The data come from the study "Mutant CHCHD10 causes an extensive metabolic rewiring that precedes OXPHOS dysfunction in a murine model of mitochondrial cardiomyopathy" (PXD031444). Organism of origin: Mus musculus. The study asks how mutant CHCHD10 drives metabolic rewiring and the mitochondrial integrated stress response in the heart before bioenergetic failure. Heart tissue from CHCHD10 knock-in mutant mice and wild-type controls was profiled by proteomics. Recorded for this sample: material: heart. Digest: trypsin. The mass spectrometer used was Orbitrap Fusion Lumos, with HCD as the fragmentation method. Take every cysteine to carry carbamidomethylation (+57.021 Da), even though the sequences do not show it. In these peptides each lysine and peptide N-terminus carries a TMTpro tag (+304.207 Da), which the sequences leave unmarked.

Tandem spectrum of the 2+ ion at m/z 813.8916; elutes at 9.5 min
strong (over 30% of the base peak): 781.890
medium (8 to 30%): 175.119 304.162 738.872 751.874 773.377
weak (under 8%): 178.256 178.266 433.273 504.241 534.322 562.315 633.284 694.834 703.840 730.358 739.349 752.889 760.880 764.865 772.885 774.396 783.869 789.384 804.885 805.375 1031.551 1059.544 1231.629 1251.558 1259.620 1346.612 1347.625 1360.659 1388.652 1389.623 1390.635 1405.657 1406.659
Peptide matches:
* QEM[+15.9949]EREAEER	very strong, 99%
Theoretical neutral mass: 1625.7640 Da
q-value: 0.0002
Ion assignments: 175.12: y1, 304.16: y2, 433.27: b1, 504.24: y4, 534.32: a2, 562.32: b2, 633.28: y5, 774.40: b4-CH4SO, 781.89: prec-CH4SO^2, 789.38: y6, 804.89: prec-H2O^2, 805.38: prec-NH3^2, 1059.54: b6-CH4SO, 1259.62: b8-CH4SO, 1388.65: b9-CH4SO